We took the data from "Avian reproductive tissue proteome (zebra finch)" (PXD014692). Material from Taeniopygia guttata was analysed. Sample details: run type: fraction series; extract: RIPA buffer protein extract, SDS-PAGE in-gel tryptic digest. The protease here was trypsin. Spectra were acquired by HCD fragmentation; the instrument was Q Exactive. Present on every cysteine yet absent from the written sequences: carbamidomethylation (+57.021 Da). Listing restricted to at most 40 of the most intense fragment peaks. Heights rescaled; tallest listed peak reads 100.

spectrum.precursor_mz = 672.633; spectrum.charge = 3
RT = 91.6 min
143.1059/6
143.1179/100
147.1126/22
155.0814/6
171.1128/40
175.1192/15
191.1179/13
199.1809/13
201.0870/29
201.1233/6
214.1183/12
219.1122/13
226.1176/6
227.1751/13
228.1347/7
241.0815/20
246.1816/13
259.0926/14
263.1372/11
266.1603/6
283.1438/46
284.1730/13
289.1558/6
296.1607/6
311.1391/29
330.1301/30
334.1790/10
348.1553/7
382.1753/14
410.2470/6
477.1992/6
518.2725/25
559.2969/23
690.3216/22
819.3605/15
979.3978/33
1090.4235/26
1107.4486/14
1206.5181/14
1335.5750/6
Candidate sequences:
* AVYFAEEVQCEGN[Deamidated]SFHK, probability 98%
Molecular formula: C89H126N22O30S
Monoisotopic mass: 2014.8731 Da
Intensity explained: 82%
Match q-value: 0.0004
Protein: Cysteine and glycine-rich protein 1 (CSRP1, A0A674GZ97)
Location: 30-46
Precursor neutral mass: 2014.877 Da
Order not shown by the fragments: A1-V2, F4-E6, G12-N13, S14-F15
Peak assignments: a2 (143.1179), y1 (147.1126), b2 (171.1128), internal FA-CO (191.1179), internal AE (201.0870), internal FA (219.1122), internal VQ (228.1347), internal EE-H2O (241.0815), internal EE (259.0926), internal VY (263.1372), y2-H2O (266.1603), internal YF-CO (283.1438), y2 (284.1730), internal YF (311.1391), internal AEE (330.1301), b3 (334.1790), internal FAE (348.1553), internal YFA (382.1753), internal FAEE (477.1992), y4 (518.2725), y6 (690.3216), y7 (819.3605), y8 (979.3978), y9-NH3 (1090.4235), y9 (1107.4486), y10 (1206.5181), y11 (1335.5750)